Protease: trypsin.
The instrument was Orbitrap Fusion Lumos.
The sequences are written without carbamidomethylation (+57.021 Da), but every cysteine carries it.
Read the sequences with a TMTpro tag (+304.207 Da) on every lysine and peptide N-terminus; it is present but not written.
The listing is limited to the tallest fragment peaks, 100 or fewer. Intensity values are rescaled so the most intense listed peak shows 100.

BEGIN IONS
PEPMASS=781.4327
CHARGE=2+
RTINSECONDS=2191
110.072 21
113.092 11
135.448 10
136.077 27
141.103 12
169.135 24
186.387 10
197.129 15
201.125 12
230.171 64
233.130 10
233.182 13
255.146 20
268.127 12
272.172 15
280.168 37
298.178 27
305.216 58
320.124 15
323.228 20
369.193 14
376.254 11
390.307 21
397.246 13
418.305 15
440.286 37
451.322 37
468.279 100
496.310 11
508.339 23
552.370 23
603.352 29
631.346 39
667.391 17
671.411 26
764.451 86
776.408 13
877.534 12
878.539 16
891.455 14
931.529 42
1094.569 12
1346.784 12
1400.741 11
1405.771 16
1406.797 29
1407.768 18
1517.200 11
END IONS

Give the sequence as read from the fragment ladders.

Precursor at m/z 781.4327 and 2+, hence neutral mass 1560.851 Da.

y series, read from the C-terminus, starting from water plus a proton (19.018):
y1 451.322: +432.304 = K(+304.21)
y2 508.339: +57.017 = G
y3 671.411: +163.072 = Y
y5 931.529: +260.118 = a mass that would fit L/I + M(+15.99), or P + Y
Last y -> MH+ (whole peptide): 630.33 = tentatively Y + Y, after taking off the terminal +304.21

b series read N-terminus first; origin at a proton (1.007):
b1 468.279: +467.272 = Y with the terminal +304.21
b2 631.346: +163.067 = Y
b4 891.455: +260.109 = a mass that would fit L/I + M(+15.99), or P + Y
Going from the last b ion to the whole peptide (MH+ minus water): 652.39 = residues left unassigned

These steps get as far as YY(260.109 Da)YGK, leaving the gaps open.

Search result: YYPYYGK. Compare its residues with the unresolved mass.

260.109: PY, 260.116 by calculation
The peptide's calculated mass is 1560.847 Da.

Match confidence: 0.99
What each peak is:
136.077,Y immonium
305.216,tag ion
440.286,a1
451.322,y1
468.279,b1
508.339,y2
603.352,a2
631.346,b2
671.411,y3
891.455,b4
931.529,y5
1094.569,y6